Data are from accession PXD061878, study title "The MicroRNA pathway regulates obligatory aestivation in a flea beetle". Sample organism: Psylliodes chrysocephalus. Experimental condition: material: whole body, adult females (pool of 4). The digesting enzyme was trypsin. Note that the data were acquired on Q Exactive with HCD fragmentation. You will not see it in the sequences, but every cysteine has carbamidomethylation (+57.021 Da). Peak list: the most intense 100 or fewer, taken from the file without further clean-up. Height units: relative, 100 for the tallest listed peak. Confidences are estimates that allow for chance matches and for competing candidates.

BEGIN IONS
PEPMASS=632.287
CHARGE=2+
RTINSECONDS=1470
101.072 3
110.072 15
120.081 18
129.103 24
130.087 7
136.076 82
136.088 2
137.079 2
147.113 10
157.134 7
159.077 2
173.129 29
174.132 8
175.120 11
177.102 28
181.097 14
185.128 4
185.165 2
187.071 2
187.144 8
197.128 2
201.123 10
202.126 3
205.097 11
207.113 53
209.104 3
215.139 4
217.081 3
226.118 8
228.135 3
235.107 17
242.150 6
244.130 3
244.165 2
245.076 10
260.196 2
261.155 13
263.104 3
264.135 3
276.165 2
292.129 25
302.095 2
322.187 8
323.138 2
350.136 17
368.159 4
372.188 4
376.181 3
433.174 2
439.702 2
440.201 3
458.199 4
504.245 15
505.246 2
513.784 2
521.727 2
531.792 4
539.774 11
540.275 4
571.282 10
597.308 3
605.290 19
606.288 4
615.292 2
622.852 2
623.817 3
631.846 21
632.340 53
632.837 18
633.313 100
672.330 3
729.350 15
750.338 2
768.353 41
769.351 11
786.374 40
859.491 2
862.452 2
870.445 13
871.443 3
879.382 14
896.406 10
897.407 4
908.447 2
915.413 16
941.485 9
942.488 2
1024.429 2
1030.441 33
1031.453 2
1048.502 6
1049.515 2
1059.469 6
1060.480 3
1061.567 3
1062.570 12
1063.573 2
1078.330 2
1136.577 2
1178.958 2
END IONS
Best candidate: GFYQYTGADNK
Reliability: almost certain, 99%
Calculated monoisotopic mass: 1262.5568 Da
Explained intensity: 32%
Bond coverage: 8 of 10
Organism: Psylliodes chrysocephalus
Precursor neutral mass: 1262.559 Da
Order taken from the database: G1-F2, G7-A8
Peak annotations:
136.076: immonium Y
768.353: y7
177.102: a2
129.103: y1-H2O
605.290: y6
120.081: immonium F
504.245: y5
879.382: y8-NH3
261.155: y2
205.097: b2
769.351: y7 iso1
147.113: y1
896.406: y8
130.087: y1-NH3
1059.469: y9
368.159: b3
897.407: y8 iso1
101.072: immonium Q
376.181: y3
440.201: y8-NH3++
244.130: y2-NH3
1060.480: y9 iso1
137.079: immonium Y iso1
439.702: y8-H2O++
521.727: y9-NH3++
505.246: y5 iso1
750.338: y7-H2O